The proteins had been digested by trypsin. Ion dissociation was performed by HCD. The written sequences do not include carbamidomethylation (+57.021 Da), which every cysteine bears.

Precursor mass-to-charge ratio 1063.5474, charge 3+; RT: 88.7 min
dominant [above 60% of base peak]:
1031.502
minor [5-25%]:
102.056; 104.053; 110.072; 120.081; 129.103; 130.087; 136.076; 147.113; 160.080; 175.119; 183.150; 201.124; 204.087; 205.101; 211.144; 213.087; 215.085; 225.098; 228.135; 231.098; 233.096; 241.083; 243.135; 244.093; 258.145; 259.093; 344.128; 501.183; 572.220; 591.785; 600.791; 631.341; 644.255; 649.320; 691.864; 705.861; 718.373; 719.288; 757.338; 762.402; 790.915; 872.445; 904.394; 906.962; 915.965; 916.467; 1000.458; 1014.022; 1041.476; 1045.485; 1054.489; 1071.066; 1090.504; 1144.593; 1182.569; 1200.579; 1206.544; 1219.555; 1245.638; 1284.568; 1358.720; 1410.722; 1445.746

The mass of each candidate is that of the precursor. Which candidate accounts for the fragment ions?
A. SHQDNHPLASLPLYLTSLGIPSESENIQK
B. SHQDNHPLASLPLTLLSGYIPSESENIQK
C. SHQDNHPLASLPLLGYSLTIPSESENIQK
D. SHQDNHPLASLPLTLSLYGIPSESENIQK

Best fit: C

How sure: 99%
Marked peaks:
immonium E: 102.056
immonium H: 110.072
y1-H2O: 129.103
y1-NH3: 130.087
immonium Y: 136.076
y1: 147.113
int(PL-CO): 183.150
int(SL): 201.124
int(PL): 211.144
b2: 225.098
int(NI): 228.135
int(QD): 244.093
y2-NH3: 258.145
b11-H2O++: 591.785
b11++: 600.791
y5: 631.341
int(PSESEN): 644.255
b12++: 649.320
b13++: 705.861
y6: 718.373
b6: 719.288
b14++: 762.402
b15++: 790.915
b16++: 872.445
b17-H2O++: 906.962
b17++: 915.965
b17++ iso1: 916.467
b9: 1000.458
b19-H2O++: 1014.022
y9: 1031.502
b20-NH3++: 1071.066
y10: 1144.593
b11-H2O: 1182.569
b11: 1200.579
y11: 1245.638
y12: 1358.720
b13: 1410.722
y13: 1445.746